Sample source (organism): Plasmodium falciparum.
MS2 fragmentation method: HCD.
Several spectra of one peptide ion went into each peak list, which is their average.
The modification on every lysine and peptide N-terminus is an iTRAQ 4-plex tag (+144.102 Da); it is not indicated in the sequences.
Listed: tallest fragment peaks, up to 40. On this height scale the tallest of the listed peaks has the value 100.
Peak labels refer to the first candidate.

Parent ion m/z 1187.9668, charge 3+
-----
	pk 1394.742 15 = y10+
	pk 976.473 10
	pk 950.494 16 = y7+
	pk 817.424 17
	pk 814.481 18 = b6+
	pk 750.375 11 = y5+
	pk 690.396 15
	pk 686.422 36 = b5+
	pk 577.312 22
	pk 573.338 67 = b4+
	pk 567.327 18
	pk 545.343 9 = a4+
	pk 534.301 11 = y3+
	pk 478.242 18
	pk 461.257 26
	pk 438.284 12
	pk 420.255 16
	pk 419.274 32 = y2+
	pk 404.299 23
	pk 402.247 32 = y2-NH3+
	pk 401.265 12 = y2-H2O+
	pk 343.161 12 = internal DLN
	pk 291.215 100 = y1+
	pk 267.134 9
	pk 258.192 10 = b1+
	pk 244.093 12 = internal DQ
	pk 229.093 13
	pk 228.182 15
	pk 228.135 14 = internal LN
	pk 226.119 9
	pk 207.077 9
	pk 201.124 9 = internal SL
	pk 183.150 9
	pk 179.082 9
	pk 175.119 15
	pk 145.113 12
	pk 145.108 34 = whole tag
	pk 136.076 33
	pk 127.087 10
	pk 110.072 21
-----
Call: ISDILQQESDLNDIVQLVGKDSLSEDQK (0.90)
Modified residues: only the fixed ones; Chemical formula: C144[13C]9H257N38[15N]3O55; Cleavages seen: 10 of 27; Protein match: V-type proton ATPase catalytic subunit A (vapA, Q76NM6); Protein's organism: Plasmodium falciparum; Residues the ladder does not order: S2-I4, Q7-V18, G19-D21, S22-L23, S24-E25